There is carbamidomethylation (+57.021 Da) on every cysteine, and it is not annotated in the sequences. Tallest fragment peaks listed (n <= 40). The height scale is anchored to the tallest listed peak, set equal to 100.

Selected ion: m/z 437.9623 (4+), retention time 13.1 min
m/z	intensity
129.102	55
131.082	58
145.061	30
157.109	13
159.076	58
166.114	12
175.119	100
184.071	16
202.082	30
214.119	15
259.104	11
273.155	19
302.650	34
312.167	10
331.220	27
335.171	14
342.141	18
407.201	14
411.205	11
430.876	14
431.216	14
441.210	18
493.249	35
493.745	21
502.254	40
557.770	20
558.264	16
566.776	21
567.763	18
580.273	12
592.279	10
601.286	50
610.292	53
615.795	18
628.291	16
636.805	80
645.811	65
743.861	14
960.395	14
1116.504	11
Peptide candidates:
#1 TGSGGVASESEANRDRR, probability 0.90
Modified residues: none | Chemical formula: C66H113N27O29 | Error: +0.2 ppm | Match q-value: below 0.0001 | Neutral mass: 1747.820 Da | Order not fixed by the main ion series: T1-G2, S3-V6, S10-D15
Ions assigned:
y1 +R	175.119
y2 +R	331.220
y2²⁺	166.114
y8²⁺	502.254
y8³⁺	335.171
y9²⁺ +E	566.776
y10²⁺ +S	610.292
y10³⁺	407.201
y11²⁺ +A	645.811
y11³⁺	430.876
b2 +TG	159.076
y1-H2O	157.109
y8-H2O²⁺	493.249
y8-NH3²⁺	493.745
y9-H2O²⁺	557.770
y9-NH3²⁺	558.264
y10-H2O²⁺	601.286
y11-H2O²⁺	636.805
b5-H2O	342.141
b6-H2O	441.210
a2	131.082
GS internal	145.061
GSG-H2O internal	184.071
GSG internal	202.082
GGV internal	214.119
GSGG internal	259.104

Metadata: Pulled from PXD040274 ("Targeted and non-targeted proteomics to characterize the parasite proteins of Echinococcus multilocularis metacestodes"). This sample is of Echinococcus multilocularis origin. Recorded for this sample: material: metacestode vesicle tissue; method: nanoLC C18, Q Exactive, data-dependent label-free. Proteolytic enzyme: trypsin. The data were collected using HCD fragmentation.